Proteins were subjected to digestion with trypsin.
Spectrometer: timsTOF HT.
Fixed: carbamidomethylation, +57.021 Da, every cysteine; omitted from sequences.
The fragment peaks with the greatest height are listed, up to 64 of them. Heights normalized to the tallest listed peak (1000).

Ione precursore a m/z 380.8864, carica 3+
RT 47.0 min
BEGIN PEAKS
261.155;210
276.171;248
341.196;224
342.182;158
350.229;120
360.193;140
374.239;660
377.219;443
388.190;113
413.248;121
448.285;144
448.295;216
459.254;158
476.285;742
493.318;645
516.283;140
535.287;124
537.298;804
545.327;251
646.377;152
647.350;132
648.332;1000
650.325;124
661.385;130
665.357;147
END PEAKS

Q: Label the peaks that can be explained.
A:
261.155 → y2
374.239 → y3
537.298 → y4
665.357 → y5
276.171 → b2
377.219 → b3
476.285 → b4
648.332 → y5-NH3
360.193 → b3-NH3
459.254 → b4-NH3

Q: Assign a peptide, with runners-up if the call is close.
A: KFTVQYLNK
Confidence: 99%

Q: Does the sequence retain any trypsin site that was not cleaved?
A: Yes, 1; the enzyme did not cut after K1.

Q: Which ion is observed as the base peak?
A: It is y5-NH3 at m/z 648.332: the last 5 residues (QYLNK), charge 1+ after loss of ammonia.